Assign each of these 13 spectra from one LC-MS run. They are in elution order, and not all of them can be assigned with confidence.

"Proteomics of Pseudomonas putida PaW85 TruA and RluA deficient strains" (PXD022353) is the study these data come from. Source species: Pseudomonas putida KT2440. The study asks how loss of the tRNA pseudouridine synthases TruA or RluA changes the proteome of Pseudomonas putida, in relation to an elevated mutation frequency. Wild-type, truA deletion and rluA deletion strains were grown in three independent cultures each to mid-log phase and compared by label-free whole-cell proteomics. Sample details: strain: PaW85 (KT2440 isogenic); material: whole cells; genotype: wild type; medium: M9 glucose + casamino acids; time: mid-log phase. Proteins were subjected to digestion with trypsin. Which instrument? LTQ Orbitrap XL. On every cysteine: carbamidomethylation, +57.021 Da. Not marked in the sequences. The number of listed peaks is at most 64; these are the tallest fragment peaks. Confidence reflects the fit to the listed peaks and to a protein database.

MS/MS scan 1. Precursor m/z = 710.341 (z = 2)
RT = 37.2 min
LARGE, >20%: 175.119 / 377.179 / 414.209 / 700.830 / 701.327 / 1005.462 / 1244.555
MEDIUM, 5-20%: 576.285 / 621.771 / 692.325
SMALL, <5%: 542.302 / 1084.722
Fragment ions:
mz,ion
175.12,y1
701.33,precursor-NH3^2
414.21,b4
1244.56,b11
700.83,precursor-H2O^2
377.18,y3
1005.46,y8
542.30,b5
What it could be:
* ARADKNWAESDR via the M+1 peak: moderate
Neutral mass: 1418.667 Da (M+1 peak)

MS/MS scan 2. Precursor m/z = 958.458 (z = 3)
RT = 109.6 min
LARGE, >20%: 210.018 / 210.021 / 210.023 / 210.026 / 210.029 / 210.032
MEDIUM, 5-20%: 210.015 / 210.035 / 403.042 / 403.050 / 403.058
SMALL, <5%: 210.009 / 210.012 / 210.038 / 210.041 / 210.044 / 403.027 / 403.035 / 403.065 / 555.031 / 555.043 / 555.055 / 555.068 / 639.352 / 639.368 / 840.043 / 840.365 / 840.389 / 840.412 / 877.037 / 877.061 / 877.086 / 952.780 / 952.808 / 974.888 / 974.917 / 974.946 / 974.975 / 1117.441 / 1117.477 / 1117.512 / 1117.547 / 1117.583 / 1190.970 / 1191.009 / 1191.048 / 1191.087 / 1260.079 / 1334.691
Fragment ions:
mz,ion
1117.51,y20^2
1191.05,y21^2
974.95,y17^2
840.04,y22^3
639.37,b5
What it could be:
* LLQHFGIDTPLAACHEHNERDEGGR via the M+1 peak: low
Neutral mass: 2872.352 Da (M+1 peak)

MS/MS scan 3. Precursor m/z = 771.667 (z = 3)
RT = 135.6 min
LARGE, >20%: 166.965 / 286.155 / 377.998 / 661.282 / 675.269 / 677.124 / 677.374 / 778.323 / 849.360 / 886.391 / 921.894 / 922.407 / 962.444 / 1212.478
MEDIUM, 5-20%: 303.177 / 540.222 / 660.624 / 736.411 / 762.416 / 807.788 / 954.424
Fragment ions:
mz,ion
849.36,y6
921.89,y15^2
778.32,y5
962.44,y7
675.27,b12^2
1212.48,b11
886.39,y14^2
660.62,y16^3
303.18,y2
540.22,b5
What it could be:
* AMEHAAEEEVDHLAWCEQR via the M+2 peak: high
Molecular formula: C96H143N29O34S2
Monoisotopic mass: 2309.9794 Da
Species: Pseudomonas putida
Neutral mass: 2311.979 Da (M+2 peak)

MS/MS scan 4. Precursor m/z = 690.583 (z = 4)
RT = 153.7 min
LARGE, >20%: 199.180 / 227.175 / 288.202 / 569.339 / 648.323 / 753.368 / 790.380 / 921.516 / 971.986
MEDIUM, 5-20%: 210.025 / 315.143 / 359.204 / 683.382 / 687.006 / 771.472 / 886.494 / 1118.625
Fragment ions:
mz,ion
648.32,y17^3
971.99,y17^2
753.37,y20^3
569.34,y5
359.20,y3
683.38,y6
315.14,int(WQ)
What it could be:
* ADWQSLDPEAAREAEKYDNPIPSR via the M+1 peak: low
Neutral mass: 2758.303 Da (M+1 peak)

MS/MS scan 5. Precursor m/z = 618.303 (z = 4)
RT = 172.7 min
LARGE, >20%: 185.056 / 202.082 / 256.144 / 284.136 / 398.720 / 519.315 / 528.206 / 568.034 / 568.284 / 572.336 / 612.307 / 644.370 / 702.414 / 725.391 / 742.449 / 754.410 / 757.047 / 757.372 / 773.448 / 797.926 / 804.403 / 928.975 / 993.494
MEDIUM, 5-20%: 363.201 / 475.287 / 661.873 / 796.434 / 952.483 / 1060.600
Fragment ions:
mz,ion
202.08,b2
993.49,y18^2
757.05,y20^3
568.28,y20^4 M+1
519.32,y5
797.93,y15^2
528.21,int(PWED)
568.03,y20^4
754.41,y14^2
928.98,y17^2
185.06,b2-NH3
661.87,y12^2
What it could be:
* SNPWEDFSGQFN[Deamidated]KGDKITGTIK: moderate
* SNPWEDFSGQ[Deamidated]FNKGDKITGTIK: very low
Neutral mass: 2469.183 Da

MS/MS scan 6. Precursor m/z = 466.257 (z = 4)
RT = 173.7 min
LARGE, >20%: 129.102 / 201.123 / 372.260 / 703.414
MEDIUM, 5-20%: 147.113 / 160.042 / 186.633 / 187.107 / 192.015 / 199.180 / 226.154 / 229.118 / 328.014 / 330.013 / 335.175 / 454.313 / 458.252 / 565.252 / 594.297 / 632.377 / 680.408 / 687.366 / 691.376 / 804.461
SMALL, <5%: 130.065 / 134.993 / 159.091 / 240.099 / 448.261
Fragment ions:
mz,ion
372.26,y3
129.10,y1-H2O
691.38,y6
687.37,b5
147.11,y1
458.25,y8-NH3^2
804.46,y7
186.63,y3^2
159.09,imm. W
What it could be:
* KIVWCLEQLGFDPKK via the M+1 peak: high
Molecular formula: C87H137N21O22S
Monoisotopic mass: 1859.9968 Da
Species: Pseudomonas putida
Neutral mass: 1860.999 Da (M+1 peak)

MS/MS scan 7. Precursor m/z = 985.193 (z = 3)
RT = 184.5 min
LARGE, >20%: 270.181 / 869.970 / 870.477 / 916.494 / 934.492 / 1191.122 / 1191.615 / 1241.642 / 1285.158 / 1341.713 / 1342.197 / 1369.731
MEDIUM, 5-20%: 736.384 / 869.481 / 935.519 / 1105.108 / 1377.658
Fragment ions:
mz,ion
870.48,y16^2 M+1
1285.16,y24^2
869.97,y16^2
270.18,b3
1191.62,y22^2 M+1
1241.64,y23^2
1191.12,y22^2
934.49,y17^2
1341.71,y25^2
736.38,y13^2
1105.11,y20^2
What it could be:
* VAVLSTGDELVEPGLPLGPGQIYNSNRR via the M+2 peak: high
Molecular formula: C129H211N37O42
Monoisotopic mass: 2950.5512 Da
Species: Pseudomonas putida
Neutral mass: 2952.557 Da (M+2 peak)

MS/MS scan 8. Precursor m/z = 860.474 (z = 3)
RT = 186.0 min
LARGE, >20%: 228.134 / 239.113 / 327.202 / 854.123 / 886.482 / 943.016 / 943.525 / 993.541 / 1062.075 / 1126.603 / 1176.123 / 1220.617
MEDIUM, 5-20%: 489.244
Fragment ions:
mz,ion
993.54,y17^2
228.13,b2
1176.12,y20^2
1062.08,y18^2
854.12,precursor-H2O^3
1126.60,y19^2
886.48,y15^2
943.53,y16^2 M+1
327.20,b3
943.02,y16^2
239.11,int(HT)
What it could be:
* VQVEHTITEEITGIDIVREQIR via the M+1 peak: high
Molecular formula: C111H188N32O38
Monoisotopic mass: 2577.3762 Da
Species: Pseudomonas putida
Neutral mass: 2578.400 Da (M+1 peak)

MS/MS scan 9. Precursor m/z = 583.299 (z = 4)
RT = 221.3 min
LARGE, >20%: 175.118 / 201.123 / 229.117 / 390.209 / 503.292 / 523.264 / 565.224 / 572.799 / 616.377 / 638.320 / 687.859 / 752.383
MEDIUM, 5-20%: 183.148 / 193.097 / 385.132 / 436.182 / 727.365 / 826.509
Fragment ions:
mz,ion
638.32,y10^2
572.80,y9^2
687.86,y11^2
752.38,y12^2
175.12,y1
523.26,y8^2
727.37,b7
What it could be:
* VVQVGDEVEVMVLDIDEERR via the M+1 peak: high
Molecular formula: C98H165N27O36S
Monoisotopic mass: 2328.1631 Da
Species: Pseudomonas putida
Neutral mass: 2329.167 Da (M+1 peak)

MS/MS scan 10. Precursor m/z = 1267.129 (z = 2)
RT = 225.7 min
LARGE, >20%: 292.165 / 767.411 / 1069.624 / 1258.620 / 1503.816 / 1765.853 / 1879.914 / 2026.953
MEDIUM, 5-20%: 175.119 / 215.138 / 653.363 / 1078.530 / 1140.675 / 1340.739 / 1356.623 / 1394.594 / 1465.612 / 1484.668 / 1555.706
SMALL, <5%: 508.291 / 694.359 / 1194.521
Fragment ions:
mz,ion
1765.85,y15
1879.91,y16
767.41,b6
2026.95,y17
292.17,int(YK)
1555.71,y13
1356.62,y11
1484.67,y12
653.36,b5
215.14,b2
175.12,y1
694.36,y5
508.29,y4
What it could be:
* TLYKFNPLAQMSSEEVWGYIR via the M+1 peak: very high
Molecular formula: C117H174N28O33S
Monoisotopic mass: 2531.2519 Da
Species: Pseudomonas putida
Neutral mass: 2532.243 Da (M+1 peak)

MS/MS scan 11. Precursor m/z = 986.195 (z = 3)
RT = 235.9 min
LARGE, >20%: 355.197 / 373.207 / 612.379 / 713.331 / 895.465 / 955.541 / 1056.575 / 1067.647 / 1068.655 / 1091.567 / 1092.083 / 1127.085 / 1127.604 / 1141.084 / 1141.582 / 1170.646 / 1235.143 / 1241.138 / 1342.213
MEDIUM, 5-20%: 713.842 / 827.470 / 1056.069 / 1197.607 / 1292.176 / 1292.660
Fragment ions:
mz,ion
1235.14,y23^2
355.20,b4-H2O
1127.09,y21^2
612.38,y6
373.21,b4
1091.57,y20^2
1056.58,y19^2 M+1
955.54,y9
1170.65,y11
1342.21,y25^2
827.47,y8
1056.07,y19^2
What it could be:
* SAITITDAAHDYLADLLSKQNTPGIGIR via the M+2 peak: high
Molecular formula: C129H212N36O43
Monoisotopic mass: 2953.5509 Da
Species: Pseudomonas putida
Neutral mass: 2955.563 Da (M+2 peak)

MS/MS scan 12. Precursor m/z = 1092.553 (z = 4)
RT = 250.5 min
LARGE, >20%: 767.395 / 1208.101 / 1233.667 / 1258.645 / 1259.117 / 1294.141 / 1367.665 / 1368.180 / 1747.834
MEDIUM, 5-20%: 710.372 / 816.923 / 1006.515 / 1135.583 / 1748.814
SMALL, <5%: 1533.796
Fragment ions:
mz,ion
1208.10,y21^2
767.40,b13^2
1233.67,b11
1367.67,y24^2
1747.83,y15
1294.14,y23^2
816.92,b14^2
1006.52,y9
710.37,b12^2
1533.80,b13
What it could be:
* VYADLGRPYVVWNVFATPELSLQPVTHCFPIAGCVAYR via the M+1 peak: very low
* VYADIGRPYVVWNVFATPELSLQPVTHCFPIAGCVAYR via the M+1 peak: very low
Neutral mass: 4366.183 Da (M+1 peak)

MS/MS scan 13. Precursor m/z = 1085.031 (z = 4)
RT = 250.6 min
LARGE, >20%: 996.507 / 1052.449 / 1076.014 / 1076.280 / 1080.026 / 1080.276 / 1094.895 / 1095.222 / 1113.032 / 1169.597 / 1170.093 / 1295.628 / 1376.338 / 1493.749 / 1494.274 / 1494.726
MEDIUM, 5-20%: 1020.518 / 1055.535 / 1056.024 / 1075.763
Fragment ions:
mz,ion
1095.22,y30^3 M+1
1080.28,precursor-NH3^4 M+1
1170.09,y21^2 M+1
1493.75,y27^2
1052.45,b9
1094.90,y30^3
1080.03,precursor-NH3^4
1169.60,y21^2
1113.03,b20^2
1055.54,y19^2
What it could be:
* AHGWDNLEEPQAPATEHLLDAWLSALQAANRPGVDEQQR via the M+3 peak: low
* AHGWDNLEEPQAPATEHLLDAWLSALQAAN[Deamidated]RPGVDEQQR via the M+2 peak: very low
Neutral mass: 4336.095 Da (M+3 peak)